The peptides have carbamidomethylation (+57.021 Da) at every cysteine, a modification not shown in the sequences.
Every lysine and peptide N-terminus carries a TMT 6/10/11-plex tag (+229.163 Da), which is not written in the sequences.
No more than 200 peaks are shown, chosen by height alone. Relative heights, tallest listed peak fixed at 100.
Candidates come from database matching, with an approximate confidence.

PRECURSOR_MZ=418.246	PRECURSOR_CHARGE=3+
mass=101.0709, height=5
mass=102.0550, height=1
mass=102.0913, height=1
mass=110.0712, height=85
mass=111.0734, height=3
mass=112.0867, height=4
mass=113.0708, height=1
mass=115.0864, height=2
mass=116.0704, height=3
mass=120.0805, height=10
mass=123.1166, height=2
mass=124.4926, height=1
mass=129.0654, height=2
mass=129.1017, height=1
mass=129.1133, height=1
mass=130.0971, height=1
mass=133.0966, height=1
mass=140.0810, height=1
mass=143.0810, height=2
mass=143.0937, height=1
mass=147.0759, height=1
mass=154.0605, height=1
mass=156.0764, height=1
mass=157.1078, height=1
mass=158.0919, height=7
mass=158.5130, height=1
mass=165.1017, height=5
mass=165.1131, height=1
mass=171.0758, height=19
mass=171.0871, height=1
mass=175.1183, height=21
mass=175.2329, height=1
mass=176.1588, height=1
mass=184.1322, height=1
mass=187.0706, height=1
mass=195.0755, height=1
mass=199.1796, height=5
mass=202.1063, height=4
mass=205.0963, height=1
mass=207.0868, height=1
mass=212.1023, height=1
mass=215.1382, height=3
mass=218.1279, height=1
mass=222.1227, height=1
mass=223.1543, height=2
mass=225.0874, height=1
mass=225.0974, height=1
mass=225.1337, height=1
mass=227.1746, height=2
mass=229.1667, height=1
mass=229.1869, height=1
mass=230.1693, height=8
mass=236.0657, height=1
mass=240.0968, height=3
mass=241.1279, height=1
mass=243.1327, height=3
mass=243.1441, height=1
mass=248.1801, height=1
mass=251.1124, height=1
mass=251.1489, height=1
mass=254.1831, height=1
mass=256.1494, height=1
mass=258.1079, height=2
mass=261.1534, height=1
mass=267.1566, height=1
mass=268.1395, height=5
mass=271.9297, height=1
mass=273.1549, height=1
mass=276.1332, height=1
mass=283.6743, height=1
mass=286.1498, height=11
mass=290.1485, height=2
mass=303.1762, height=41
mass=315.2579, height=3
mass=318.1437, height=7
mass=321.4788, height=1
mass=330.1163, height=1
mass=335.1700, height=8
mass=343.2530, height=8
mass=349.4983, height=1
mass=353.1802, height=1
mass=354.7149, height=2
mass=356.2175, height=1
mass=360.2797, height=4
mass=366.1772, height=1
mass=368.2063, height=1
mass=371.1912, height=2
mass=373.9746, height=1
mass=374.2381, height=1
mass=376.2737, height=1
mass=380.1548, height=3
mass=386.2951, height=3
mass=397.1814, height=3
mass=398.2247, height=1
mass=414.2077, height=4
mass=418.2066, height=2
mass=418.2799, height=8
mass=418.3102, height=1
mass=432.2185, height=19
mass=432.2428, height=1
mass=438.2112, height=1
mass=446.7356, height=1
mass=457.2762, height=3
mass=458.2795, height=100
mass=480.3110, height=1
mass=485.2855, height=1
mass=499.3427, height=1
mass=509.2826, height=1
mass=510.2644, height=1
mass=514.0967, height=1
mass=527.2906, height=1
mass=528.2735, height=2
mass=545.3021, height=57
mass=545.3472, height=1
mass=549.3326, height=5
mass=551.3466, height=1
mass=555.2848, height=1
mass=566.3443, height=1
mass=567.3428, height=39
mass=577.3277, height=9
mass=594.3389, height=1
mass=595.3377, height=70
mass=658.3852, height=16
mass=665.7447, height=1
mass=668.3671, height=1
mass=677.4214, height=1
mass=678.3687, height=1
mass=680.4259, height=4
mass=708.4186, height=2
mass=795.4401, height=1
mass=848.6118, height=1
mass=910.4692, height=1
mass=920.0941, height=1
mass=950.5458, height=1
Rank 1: LDHILEQR (confidence 99%)
Monoisotopic mass: 1251.7138 Da
Matched intensity: 79%
Bonds covered: 7 of 7
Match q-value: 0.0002
Measured neutral mass: 1251.716 Da
Order taken from the database: none
Peaks accounted for: 101.07 (imm(Q)); 102.06 (imm(E)); 110.07 (imm(H)); 111.07 (imm(H) M+1); 112.09 (imm(R-NH3)); 129.11 (imm(R)); 157.11 (y1-H2O); 158.09 (y1-NH3); 175.12 (y1); 199.18 (int(IL-CO)); 215.14 (int(LE-CO)); 223.15 (int(HI-CO)); 227.17 (int(IL)); 230.17 (whole tag); 240.10 (int(EQ-H2O)); 243.13 (int(LE)); 251.15 (int(HI)); 258.11 (int(EQ)); 273.15 (y4++); 286.15 (y2-NH3); 303.18 (y2); 315.26 (a1); 343.25 (b1); 353.18 (int(LEQ-H2O)); 354.71 (b4++); 356.22 (int(ILE)); 366.18 (int(DHI)); 371.19 (int(LEQ)); 398.22 (y6++); 414.21 (y3-H2O); 432.22 (y3); 446.74 (y7-H2O++); 458.28 (b2); 527.29 (y4-H2O); 528.27 (y4-NH3); 545.30 (y4); 567.34 (a3); 577.33 (b3-H2O); 595.34 (b3); 658.39 (y5); 680.43 (a4); 708.42 (b4); 795.44 (y6); 910.47 (y7); 950.55 (b6)

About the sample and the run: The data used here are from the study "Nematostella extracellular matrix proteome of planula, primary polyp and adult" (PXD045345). Origin (species): Nematostella vectensis. Conditions of this sample: material: decellularized mesoglea (extracellular matrix). The peptides result from digestion with trypsin. Measured on Q Exactive.